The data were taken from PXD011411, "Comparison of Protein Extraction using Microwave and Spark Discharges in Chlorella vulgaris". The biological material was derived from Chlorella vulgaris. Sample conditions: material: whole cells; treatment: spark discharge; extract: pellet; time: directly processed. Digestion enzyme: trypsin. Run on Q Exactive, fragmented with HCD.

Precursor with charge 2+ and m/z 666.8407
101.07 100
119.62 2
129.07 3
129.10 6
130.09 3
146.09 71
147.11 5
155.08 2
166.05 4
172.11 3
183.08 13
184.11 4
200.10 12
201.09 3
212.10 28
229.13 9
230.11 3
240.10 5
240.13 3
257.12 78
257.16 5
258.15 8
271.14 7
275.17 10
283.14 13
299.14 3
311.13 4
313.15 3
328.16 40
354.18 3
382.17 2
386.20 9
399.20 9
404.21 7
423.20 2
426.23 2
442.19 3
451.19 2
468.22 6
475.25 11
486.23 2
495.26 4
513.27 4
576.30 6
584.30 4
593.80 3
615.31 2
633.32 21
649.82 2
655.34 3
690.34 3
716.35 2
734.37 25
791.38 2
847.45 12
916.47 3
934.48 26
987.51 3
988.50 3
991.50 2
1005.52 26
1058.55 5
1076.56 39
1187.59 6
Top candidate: [+57.0215]-AQAASLTGTAEQK - 70%
Labelled peaks:
101.07 100 a1
119.62 2 ?
129.07 3 b1
129.10 6 y1-H2O
130.09 3 y1-NH3
146.09 71 ?
147.11 5 y1
155.08 2 ?
166.05 4 ?
172.11 3 int(QA-CO)
183.08 13 int(AE-H2O)
184.11 4 ?
200.10 12 int(QA)
201.09 3 int(AE)
212.10 28 int(AAS-H2O)
229.13 9 a2
230.11 3 int(AAS)
240.10 5 b2-NH3
240.13 3 ?
257.12 78 b2
257.16 5 y2-H2O
258.15 8 ?
271.14 7 int(QAA)
275.17 10 y2
283.14 13 ?
299.14 3 ?
311.13 4 b3-NH3
313.15 3 ?
328.16 40 b3
354.18 3 ?
382.17 2 b4-NH3
386.20 9 y3-H2O
399.20 9 b4
404.21 7 y3
423.20 2 ?
426.23 2 ?
442.19 3 ?
451.19 2 ?
468.22 6 b5-H2O
475.25 11 y4
486.23 2 b5
495.26 4 ?
513.27 4 ?
576.30 6 y5
584.30 4 ?
593.80 3 y12-H2O++
615.31 2 y6-H2O
633.32 21 y6
649.82 2 ?
655.34 3 ?
690.34 3 ?
716.35 2 y7-H2O
734.37 25 y7
791.38 2 ?
847.45 12 y8
916.47 3 y9-H2O
934.48 26 y9
987.51 3 y10-H2O
988.50 3 y10-NH3
991.50 2 ?
1005.52 26 y10
1058.55 5 y11-H2O
1076.56 39 y11
1187.59 6 y12-NH3